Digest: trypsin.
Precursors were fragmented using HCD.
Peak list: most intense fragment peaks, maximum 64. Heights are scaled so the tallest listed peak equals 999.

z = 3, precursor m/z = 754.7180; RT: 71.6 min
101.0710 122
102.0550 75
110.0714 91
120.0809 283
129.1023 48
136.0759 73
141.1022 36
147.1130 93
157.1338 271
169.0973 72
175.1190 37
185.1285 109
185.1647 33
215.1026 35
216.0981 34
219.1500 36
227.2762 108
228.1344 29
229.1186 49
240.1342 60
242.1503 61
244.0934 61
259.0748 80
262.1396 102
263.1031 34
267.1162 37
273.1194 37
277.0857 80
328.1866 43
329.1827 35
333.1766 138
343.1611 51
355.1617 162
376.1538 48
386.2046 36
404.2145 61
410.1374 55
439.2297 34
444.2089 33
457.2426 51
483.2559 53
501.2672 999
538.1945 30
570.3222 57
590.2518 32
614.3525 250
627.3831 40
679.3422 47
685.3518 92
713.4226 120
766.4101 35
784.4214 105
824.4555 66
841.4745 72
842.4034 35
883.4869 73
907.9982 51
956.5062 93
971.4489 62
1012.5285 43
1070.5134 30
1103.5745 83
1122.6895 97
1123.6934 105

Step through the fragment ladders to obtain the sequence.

The precursor is at m/z 754.7180, its charge is 3+, and its neutral mass is 2261.132 Da.

y ladder, read from the C-terminal end, beginning with water plus a proton (19.018):
y1 147.1130: +128.0952 = K
y2 262.1396: +115.0266 = D
y3 333.1766: +71.0370 = A
y4 404.2145: +71.0379 = A
y5 501.2672: +97.0527 = P
y6 614.3525: +113.0853 = L/I
y7 713.4226: +99.0701 = V
y8 841.4745: +128.0519 = Q
y9 956.5062: +115.0317 = D
y10 1103.5745: +147.0683 = F
From: last y ion; to: whole peptide (MH+); difference: 1158.56 = an unassigned stretch

The b series goes from the N-terminus, and its starting value is a proton (1.007):
b2 185.1285: +184.1212 = a gap, perhaps A + L/I
b3 242.1503: +57.0218 = G
b4 329.1827: +87.0324 = S
b5 457.2426: +128.0599 = Q
b6 570.3222: +113.0796 = L/I
b7 685.3518: +115.0296 = D
b8 784.4214: +99.0696 = V
b9 883.4869: +99.0655 = V
b10 1012.5285: +129.0416 = E

Across the two ladders, b 1012.5285 to the complement of y 1103.5745: 147.04 = M(+15.99)

That gives <gap 184.1212>GSQLDVVEM(ox)FDQVLPAADK; these steps do not settle the rest. Read L as L or I.

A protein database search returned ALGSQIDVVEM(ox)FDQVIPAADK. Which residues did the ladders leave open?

AL weighs 184.121, for the gap of 184.1212.
Whole peptide: calculated 2261.125 Da, measured 2261.132.

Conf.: firm, 99%
Explained peaks: 101.07 [immonium Q] | 102.06 [immonium E] | 120.08 [immonium F] | 129.10 [y1-H2O] | 141.10 [internal PA-CO] | 147.11 [y1] | 157.13 [a2] | 169.10 [internal PA] | 185.13 [b2] | 215.10 [internal DV] | 216.10 [internal SQ] | 228.13 [internal QV] | 229.12 [internal ID] | 240.13 [internal PAA] | 242.15 [b3] | 244.09 [internal DQ] | 259.07 [internal EM(ox)-H2O] | 262.14 [y2] | 263.10 [internal FD] | 273.12 [internal GSQ] | 277.09 [internal EM(ox)] | 328.19 [internal IDV] | 329.18 [b4] | 333.18 [y3] | 343.16 [internal DQV] | 355.16 [internal PAAD] | 376.15 [internal VEM(ox)] | 386.20 [y4-H2O] | 404.21 [y4] | 410.14 [internal M(ox)FD] | 439.23 [b5-H2O] | 444.21 [internal SQID] | 457.24 [b5] | 483.26 [y5-H2O] | 501.27 [y5] | 538.19 [internal M(ox)FDQ] | 570.32 [b6] | 614.35 [y6] | 685.35 [b7] | 713.42 [y7] | 766.41 [b8-H2O] | 784.42 [b8] | 824.46 [y8-NH3] | 841.47 [y8] | 883.49 [b9] | 956.51 [y9] | 1012.53 [b10] | 1103.57 [y10]